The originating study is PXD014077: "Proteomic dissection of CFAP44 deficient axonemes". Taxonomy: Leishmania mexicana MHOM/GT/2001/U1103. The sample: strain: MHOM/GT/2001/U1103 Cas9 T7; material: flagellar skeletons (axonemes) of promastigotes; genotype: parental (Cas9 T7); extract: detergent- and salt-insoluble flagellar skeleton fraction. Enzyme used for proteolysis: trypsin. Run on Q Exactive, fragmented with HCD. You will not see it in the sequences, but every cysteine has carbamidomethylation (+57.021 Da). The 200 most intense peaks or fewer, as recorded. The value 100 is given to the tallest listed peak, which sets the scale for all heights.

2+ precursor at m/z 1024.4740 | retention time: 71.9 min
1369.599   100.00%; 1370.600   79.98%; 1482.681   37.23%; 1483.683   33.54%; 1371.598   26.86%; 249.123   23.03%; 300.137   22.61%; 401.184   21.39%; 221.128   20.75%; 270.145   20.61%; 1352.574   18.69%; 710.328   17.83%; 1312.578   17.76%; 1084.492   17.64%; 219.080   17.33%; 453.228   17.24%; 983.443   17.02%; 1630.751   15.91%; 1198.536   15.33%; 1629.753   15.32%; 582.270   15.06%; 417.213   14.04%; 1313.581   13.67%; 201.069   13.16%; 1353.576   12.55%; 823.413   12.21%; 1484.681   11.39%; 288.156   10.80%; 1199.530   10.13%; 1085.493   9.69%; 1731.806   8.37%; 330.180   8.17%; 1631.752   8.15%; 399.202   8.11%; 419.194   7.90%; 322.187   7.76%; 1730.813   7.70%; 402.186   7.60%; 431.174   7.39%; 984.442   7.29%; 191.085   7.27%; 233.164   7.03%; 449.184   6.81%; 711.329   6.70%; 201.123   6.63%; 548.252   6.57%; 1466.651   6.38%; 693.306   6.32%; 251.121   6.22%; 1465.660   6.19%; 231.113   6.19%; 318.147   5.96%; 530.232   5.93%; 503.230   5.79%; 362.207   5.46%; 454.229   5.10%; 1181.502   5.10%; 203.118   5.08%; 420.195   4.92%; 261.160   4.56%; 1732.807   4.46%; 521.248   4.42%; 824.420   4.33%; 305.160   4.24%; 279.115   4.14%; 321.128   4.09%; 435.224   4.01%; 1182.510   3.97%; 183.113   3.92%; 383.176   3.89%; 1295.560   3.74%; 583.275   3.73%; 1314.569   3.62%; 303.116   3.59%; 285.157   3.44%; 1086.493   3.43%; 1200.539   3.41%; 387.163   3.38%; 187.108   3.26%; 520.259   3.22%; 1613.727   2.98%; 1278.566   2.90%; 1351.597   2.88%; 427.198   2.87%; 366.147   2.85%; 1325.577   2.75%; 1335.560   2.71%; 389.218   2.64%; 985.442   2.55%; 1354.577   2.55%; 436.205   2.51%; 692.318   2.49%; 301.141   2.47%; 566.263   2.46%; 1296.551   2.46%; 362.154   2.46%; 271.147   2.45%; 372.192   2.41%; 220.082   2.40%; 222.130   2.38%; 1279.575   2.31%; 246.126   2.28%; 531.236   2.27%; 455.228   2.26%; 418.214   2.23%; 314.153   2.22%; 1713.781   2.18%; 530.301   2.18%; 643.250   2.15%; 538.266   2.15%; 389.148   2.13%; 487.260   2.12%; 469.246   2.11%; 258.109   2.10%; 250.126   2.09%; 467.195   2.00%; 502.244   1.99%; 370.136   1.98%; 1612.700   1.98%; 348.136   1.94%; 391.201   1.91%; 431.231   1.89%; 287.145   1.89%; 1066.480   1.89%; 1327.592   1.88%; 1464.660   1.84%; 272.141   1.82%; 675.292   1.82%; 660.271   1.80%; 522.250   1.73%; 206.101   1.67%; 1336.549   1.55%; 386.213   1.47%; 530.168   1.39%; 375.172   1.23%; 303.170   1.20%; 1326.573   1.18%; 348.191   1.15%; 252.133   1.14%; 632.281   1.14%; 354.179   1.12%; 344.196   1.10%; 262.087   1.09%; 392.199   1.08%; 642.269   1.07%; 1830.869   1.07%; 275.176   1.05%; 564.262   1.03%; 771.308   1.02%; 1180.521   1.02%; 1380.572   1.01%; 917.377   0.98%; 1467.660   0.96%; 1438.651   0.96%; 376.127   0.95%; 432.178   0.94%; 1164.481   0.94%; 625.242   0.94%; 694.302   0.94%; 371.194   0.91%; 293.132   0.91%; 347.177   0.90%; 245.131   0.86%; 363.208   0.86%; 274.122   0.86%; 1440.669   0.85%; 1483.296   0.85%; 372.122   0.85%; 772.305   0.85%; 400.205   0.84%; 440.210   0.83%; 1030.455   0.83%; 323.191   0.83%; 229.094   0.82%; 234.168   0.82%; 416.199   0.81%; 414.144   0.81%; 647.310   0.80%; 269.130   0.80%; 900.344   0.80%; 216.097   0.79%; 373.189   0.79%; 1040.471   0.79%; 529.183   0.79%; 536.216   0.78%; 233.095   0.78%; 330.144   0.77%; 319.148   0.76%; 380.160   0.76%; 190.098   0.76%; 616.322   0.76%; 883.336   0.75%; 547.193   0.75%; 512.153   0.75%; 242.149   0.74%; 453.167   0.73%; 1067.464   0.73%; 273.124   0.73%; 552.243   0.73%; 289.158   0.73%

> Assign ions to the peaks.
[(322.187, "y2 +FR"), (453.228, "y3 +M"), (582.270, "y4 +E"), (710.328, "y5 +Q"), (823.413, "y6 +I"), (983.443, "y7 +C"), (1084.492, "y8 +T"), (1198.536, "y9 +N"), (1312.578, "y10 +N"), (1369.599, "y11 +G"), (1482.681, "y12 +I"), (1629.753, "y13 +F"), (1730.813, "y14 +T"), (219.080, "b2 +MS"), (318.147, "b3 +V"), (419.194, "b4 +T"), (566.263, "b5 +F"), (305.160, "y2-NH3"), (436.205, "y3-NH3"), (564.262, "y4-H2O"), (692.318, "y5-H2O"), (693.306, "y5-NH3"), (1066.480, "y8-H2O"), (1067.464, "y8-NH3"), (1180.521, "y9-H2O"), (1181.502, "y9-NH3"), (1295.560, "y10-NH3"), (1351.597, "y11-H2O"), (1352.574, "y11-NH3"), (1464.660, "y12-H2O"), (1465.660, "y12-NH3"), (1713.781, "y14-NH3"), (201.069, "b2-H2O"), (300.137, "b3-H2O"), (401.184, "b4-H2O"), (548.252, "b5-H2O"), (191.085, "a2"), (391.201, "a4"), (538.266, "a5"), (183.113, "VT-H2O internal"), (187.108, "SV internal"), (201.123, "VT internal"), (216.097, "NT internal"), (221.128, "TF-CO internal"), (229.094, "NN internal"), (231.113, "TF-H2O internal"), (233.164, "FI-CO internal"), (242.149, "IQ internal"), (246.126, "CI-CO internal"), (249.123, "TF internal"), (251.121, "MF-CO internal"), (258.109, "QE internal"), (261.160, "FI internal"), (262.087, "TC internal"), (270.145, "SVT-H2O internal"), (274.122, "CI internal"), (279.115, "MF internal"), (285.157, "IGN internal"), (288.156, "SVT internal"), (330.180, "VTF-H2O internal"), (344.196, "TFI-H2O internal"), (348.191, "VTF internal"), (362.207, "TFI internal"), (371.194, "IQE internal"), (375.172, "TCI internal"), (376.127, "NTC internal"), (387.163, "GNNT internal"), (389.148, "QEM internal"), (435.224, "SVTF internal"), (503.230, "TCIQ internal"), (536.216, "QEMF internal"), (220.082, "b2 M+1"), (222.130, "TF-CO internal M+1"), (234.168, "FI-CO internal M+1"), (250.126, "TF internal M+1"), (271.147, "SVT-H2O internal M+1"), (289.158, "SVT internal M+1"), (301.141, "b3-H2O M+1"), (319.148, "b3 M+1"), (323.191, "y2 M+1"), (363.208, "TFI internal M+1"), (402.186, "b4-H2O M+1"), (454.229, "y3 M+1"), (583.275, "y4 M+1"), (694.302, "y5-NH3 M+1"), (711.329, "y5 M+1"), (824.420, "y6 M+1"), (984.442, "y7 M+1"), (985.442, "y7 M+2"), (1085.493, "y8 M+1"), (1086.493, "y8 M+2"), (1182.510, "y9-NH3 M+1"), (1199.530, "y9 M+1"), (1200.539, "y9 M+2"), (1313.581, "y10 M+1"), (1353.576, "y11-NH3 M+1"), (1354.577, "y11-NH3 M+2"), (1370.600, "y11 M+1"), (1371.598, "y11 M+2"), (1466.651, "y12-NH3 M+1"), (1467.660, "y12-NH3 M+2"), (1483.683, "y12 M+1"), (1484.681, "y12 M+2"), (1630.751, "y13 M+1"), (1631.752, "y13 M+2"), (1731.806, "y14 M+1"), (1732.807, "y14 M+2")]

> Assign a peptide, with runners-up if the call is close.
MSVTFIGNNTCIQEMFR
How sure: secure
Not ruled out: none found